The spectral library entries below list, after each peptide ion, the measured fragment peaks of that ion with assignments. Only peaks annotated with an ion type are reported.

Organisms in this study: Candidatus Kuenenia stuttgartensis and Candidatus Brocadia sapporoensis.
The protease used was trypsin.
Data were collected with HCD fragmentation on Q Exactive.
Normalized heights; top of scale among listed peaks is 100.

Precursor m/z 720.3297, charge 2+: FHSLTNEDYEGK
102.056 [11.0] <Imm-E>
110.072 [62.0] <Imm-H>
120.082 [14.6] <Imm-F>
129.103 [44.9] <y1-H2O>
130.087 [14.1] <y1-NH3>
136.077 [20.5] <Imm-Y>
147.114 [19.6] <y1>
186.125 [11.2] <y2-H2O>
204.135 [39.6] <y2>
225.100 [8.4] <internal HS>
257.141 [34.6] <a2>
285.135 [100.0] <b2>
315.168 [16.7] <y3-H2O>
333.178 [12.1] <y3>
354.157 [19.1] <b3-H2O>
372.170 [16.1] <b3>
460.167 [6.5] <internal TNED>
496.241 [20.5] <y4>
611.268 [8.3] <y5>
646.795 [6.6] <y11++>
740.311 [8.1] <y6>
955.394 [10.2] <y8>
1068.478 [9.0] <y9>
1155.502 [19.7] <y10>
Estimated confidence: firm

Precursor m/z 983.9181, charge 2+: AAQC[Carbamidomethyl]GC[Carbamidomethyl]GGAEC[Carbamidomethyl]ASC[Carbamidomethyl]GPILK
143.082 [44.8] <b2>
147.113 [38.1] <y1>
155.081 [10.7] <internal GP>
200.104 [33.9] <internal AQ>
218.060 [15.9] <internal C[Carbamidomethyl]G>
243.148 [14.1] <a3>
260.199 [64.6] <y2>
268.166 [19.6] <internal GPI>
271.141 [73.3] <b3>
275.083 [14.2] <internal GC[Carbamidomethyl]G>
289.098 [54.9] <internal QC[Carbamidomethyl]>
346.121 [43.1] <internal QC[Carbamidomethyl]G>
378.093 [34.4] <internal C[Carbamidomethyl]GC[Carbamidomethyl]>
431.174 [18.4] <b4>
470.334 [77.1] <y4>
488.195 [12.2] <b5>
527.357 [97.8] <y5>
687.387 [66.6] <y6>
774.421 [100.0] <y7>
845.457 [55.5] <y8>
904.378 [15.4] <y17-NH3++>
1005.492 [70.8] <y9>
1116.515 [21.2] <y10-H2O>
1134.532 [65.3] <y10>
1205.567 [34.0] <y11>
1262.593 [27.7] <y12>
1319.610 [93.2] <y13>
1479.644 [32.1] <y14>
1536.662 [74.7] <y15>
1696.698 [39.2] <y16>
Estimated confidence: firm

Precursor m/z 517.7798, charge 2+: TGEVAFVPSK
120.081 [15.7] <Imm-F>
129.102 [12.9] <y1-H2O>
130.086 [8.7] <y1-NH3>
131.081 [17.1] <a2>
141.066 [3.9] <b2-H2O>
143.118 [4.7] <internal VA-CO>
147.113 [15.9] <y1>
157.097 [4.2] <internal PS-CO>
159.076 [42.1] <b2>
169.133 [1.7] <internal VP-CO>
171.112 [4.8] <internal VA>
185.092 [7.1] <internal PS>
187.071 [13.4] <internal GE>
191.117 [4.9] <internal AF-CO>
197.128 [2.7] <internal VP>
201.123 [7.2] <internal EV-CO>
216.134 [5.2] <y2-H2O>
219.112 [10.0] <internal AF>
219.149 [2.8] <internal FV-CO>
229.118 [5.8] <internal EV>
234.144 [18.3] <y2>
247.144 [1.4] <internal FV>
260.123 [4.6] <a3>
270.108 [6.7] <b3-H2O>
286.139 [5.7] <internal GEV>
288.118 [30.7] <b3>
300.155 [2.2] <internal EVA>
313.186 [9.7] <y3-H2O>
318.180 [12.1] <internal VAF>
331.197 [100.0] <y3>
357.176 [1.9] <internal GEVA>
369.176 [2.0] <b4-H2O>
417.249 [1.4] <internal VAFV>
430.265 [12.6] <y4>
447.223 [1.7] <internal EVAF>
577.333 [4.8] <y5>
648.370 [12.8] <y6>
747.438 [5.7] <y7>
Estimated confidence: firm

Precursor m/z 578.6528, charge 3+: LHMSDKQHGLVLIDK
129.103 [100.0] <y1-H2O>
130.087 [42.8] <y1-NH3>
147.113 [55.2] <y1>
223.156 [23.5] <a2>
244.131 [9.5] <y2-H2O>
251.151 [78.2] <b2>
262.141 [41.1] <y2>
270.184 [8.0] <internal GLV>
375.226 [11.7] <y3>
382.191 [12.8] <b3>
488.312 [9.2] <y4>
540.959 [10.8] <y14+++>
623.825 [10.4] <b11++>
742.406 [10.4] <y13++>
757.490 [12.0] <y7>
894.545 [10.8] <y8>
Estimated confidence: firm

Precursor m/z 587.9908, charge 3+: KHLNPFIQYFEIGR
136.076 [100.0] <Imm-Y>
143.118 [27.6] <internal IG-CO>
158.093 [21.2] <y1-NH3>
171.112 [9.9] <internal IG>
175.120 [59.6] <y1>
215.114 [9.8] <y2-NH3>
217.134 [21.6] <internal PF-CO>
232.142 [20.7] <y2>
233.166 [14.1] <internal FI-CO>
242.151 [15.6] <internal IQ>
245.130 [22.2] <internal PF>
251.150 [11.6] <internal HL>
261.159 [9.8] <internal FI>
277.119 [17.2] <internal FE>
283.144 [16.1] <internal YF-CO>
295.675 [10.0] <b5++>
311.138 [10.2] <internal YF>
345.226 [41.1] <y3>
365.194 [12.2] <internal HLN>
369.211 [13.3] <b6++>
379.246 [10.8] <b3>
474.271 [34.1] <y4>
476.263 [14.0] <b4-NH3>
621.338 [61.6] <y5>
737.411 [19.5] <b6>
784.402 [63.5] <y6>
895.437 [27.6] <y7-NH3>
912.460 [34.4] <y7>
1025.540 [13.5] <y8>
Estimated confidence: firm